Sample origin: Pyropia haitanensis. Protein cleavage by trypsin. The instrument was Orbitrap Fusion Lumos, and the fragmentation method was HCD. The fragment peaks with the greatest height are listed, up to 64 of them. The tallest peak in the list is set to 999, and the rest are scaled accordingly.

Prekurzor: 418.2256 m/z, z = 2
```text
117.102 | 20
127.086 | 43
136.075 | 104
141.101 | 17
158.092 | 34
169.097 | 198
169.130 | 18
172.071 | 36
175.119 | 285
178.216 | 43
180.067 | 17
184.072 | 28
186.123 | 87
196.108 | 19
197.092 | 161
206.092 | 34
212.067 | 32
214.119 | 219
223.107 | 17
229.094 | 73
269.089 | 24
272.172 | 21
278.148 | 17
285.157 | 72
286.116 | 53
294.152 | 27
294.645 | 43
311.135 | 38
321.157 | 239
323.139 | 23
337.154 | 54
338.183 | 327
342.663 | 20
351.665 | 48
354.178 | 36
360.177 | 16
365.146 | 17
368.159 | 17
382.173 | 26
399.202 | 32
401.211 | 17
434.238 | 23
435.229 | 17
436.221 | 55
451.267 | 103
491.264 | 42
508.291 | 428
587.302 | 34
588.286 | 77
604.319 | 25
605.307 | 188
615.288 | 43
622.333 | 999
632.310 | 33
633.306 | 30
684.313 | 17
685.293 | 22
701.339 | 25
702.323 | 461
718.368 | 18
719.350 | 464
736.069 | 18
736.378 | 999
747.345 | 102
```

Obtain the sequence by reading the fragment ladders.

For the precursor at m/z 418.2256 in charge state 2+, the neutral mass is 834.437 Da.

Take water plus a proton (19.018) as the start and read the y series from the C-terminus:
y1 175.119: +156.101 = R
y2 338.183: +163.064 = Y
y3 451.267: +113.084 = L/I
y4 508.291: +57.024 = G
y5 622.333: +114.042 = N
y6 736.378: +114.045 = N
The whole peptide (MH+) lies 99.07 above the last y ion, matching V

Matched peptide: VNNGLYR. Calculated mass: 834.435 Da. Note that the steps do not separate L from I.

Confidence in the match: near certain
Assignments: imm. Y (136.075); y1-NH3 (158.092); int. NG (172.071); y1 (175.119); a2 (186.123); b2-H2O (196.108); b2-NH3 (197.092); b2 (214.119); int. NN (229.094); int. NGL (285.157); int. NNG (286.116); b3-NH3 (311.135); y2-NH3 (321.157); y2 (338.183); y6-NH3^2 (360.177); b4-NH3 (368.159); int. NNGL (399.202); y3-NH3 (434.238); y3 (451.267); y4-NH3 (491.264); y4 (508.291); y5-NH3 (605.307); y5 (622.333); y6-NH3 (719.350); y6 (736.378)